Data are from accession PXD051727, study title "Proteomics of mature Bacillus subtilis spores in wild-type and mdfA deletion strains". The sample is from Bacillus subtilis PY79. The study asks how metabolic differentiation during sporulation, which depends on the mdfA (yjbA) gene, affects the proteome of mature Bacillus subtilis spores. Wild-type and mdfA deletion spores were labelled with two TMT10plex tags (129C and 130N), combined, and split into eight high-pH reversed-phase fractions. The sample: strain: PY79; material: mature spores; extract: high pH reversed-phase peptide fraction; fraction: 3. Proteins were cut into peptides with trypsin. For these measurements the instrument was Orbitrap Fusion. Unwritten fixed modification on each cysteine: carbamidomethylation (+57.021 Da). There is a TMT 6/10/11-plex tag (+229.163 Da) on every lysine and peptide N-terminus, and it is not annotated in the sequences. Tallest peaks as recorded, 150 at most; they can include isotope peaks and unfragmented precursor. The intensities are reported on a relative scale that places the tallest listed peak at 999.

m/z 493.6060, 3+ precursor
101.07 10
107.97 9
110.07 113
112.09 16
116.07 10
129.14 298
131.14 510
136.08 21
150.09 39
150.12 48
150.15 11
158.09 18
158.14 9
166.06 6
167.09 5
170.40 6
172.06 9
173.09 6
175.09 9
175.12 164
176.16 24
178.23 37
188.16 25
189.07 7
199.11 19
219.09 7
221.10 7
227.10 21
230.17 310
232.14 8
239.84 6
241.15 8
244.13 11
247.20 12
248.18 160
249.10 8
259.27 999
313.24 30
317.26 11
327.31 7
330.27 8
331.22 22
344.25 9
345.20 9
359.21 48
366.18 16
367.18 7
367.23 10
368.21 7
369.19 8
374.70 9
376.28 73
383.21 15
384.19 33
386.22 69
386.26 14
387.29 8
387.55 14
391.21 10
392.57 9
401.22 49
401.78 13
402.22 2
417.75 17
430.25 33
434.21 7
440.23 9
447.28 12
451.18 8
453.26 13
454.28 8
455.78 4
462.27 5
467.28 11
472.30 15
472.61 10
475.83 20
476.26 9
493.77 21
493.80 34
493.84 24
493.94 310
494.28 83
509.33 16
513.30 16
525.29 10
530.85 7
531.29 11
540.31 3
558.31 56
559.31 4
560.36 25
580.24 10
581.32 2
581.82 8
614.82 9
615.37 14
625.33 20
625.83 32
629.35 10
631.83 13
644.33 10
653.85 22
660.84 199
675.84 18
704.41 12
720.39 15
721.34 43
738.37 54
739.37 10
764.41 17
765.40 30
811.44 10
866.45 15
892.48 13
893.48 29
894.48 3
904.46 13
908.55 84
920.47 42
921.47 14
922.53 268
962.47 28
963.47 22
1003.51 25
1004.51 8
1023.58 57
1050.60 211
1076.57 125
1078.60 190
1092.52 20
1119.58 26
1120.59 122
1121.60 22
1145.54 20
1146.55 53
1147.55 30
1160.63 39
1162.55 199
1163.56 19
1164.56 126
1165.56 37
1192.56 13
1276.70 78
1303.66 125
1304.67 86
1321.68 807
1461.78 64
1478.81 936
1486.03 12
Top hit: EAQM(+31.99)KPER
Confidence: 0.40
Fragment matches:
imm(Q)	101.07
imm(R-NH3)	112.09
tag reporter	129.14
tag reporter	131.14
y1-NH3	158.09
y1	175.12
intact tag	230.17
a1	331.22
b1	359.21
y3-NH3	384.19
y3	401.22
y3 M+1	402.22
b2	430.25
y6 2+	525.29
b5-NH3 2+	531.29
b3	558.31
b3 M+1	559.31
b4	721.34
a5	1050.60
b5	1078.60
parent	1478.81